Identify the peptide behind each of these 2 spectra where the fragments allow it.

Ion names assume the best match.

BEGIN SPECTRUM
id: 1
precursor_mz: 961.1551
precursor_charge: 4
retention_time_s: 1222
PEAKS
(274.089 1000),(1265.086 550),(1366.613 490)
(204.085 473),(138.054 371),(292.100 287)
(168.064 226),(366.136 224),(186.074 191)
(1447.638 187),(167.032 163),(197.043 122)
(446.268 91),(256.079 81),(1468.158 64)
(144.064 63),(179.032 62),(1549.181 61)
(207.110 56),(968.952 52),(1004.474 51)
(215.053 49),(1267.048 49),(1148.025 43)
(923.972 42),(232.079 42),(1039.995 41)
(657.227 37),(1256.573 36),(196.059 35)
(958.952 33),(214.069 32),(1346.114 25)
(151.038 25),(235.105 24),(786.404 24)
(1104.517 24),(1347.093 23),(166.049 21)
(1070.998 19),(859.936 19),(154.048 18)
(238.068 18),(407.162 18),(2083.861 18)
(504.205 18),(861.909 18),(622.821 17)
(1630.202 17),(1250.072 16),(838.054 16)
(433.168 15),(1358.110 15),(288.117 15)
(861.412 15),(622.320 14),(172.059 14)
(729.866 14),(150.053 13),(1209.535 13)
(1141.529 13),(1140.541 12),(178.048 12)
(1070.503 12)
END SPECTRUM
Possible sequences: unknown

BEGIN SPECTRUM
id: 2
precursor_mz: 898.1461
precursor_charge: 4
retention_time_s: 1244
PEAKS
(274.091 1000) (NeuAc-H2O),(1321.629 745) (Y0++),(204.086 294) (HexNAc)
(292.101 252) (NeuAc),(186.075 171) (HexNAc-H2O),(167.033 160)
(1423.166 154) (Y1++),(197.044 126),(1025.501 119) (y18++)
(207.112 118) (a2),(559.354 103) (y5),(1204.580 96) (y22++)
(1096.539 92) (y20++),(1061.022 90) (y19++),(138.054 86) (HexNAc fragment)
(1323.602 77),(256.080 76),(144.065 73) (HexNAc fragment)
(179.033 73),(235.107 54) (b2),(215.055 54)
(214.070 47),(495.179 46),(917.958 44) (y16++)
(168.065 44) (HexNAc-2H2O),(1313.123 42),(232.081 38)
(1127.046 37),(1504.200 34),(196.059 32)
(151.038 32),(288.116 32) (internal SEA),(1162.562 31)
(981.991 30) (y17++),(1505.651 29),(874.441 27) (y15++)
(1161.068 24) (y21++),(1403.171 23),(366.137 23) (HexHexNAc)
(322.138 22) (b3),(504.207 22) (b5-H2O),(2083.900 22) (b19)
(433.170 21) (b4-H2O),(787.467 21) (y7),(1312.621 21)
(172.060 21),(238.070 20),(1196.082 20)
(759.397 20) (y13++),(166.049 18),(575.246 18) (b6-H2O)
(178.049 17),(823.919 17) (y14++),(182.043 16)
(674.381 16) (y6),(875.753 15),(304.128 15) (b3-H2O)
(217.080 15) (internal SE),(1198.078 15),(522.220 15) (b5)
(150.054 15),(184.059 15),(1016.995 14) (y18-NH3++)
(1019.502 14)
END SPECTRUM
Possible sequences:
* SFSEAASQSTESTERQELDSARLL with O-linked sugar of composition HexNAc1Hex1NeuAc2 (+947.323 Da) (unlocalised) - 90%

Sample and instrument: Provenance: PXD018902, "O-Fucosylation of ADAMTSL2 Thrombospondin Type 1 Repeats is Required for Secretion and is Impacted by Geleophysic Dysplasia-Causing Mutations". Organism of origin: Mus musculus. The study maps glycan modifications on the thrombospondin type 1 repeats of ADAMTSL2, including O-fucosylation, glucose-fucose elongation, C-mannosylation and N-glycosylation. Recombinant mouse ADAMTSL2 (wild type or the geleophysic dysplasia mutant S641L) was expressed in HEK293T cells, purified and digested with trypsin or chymotrypsin for glycopeptide mass spectrometry. Digest: chymotrypsin. Precursors were fragmented using HCD; instrument: Q Exactive.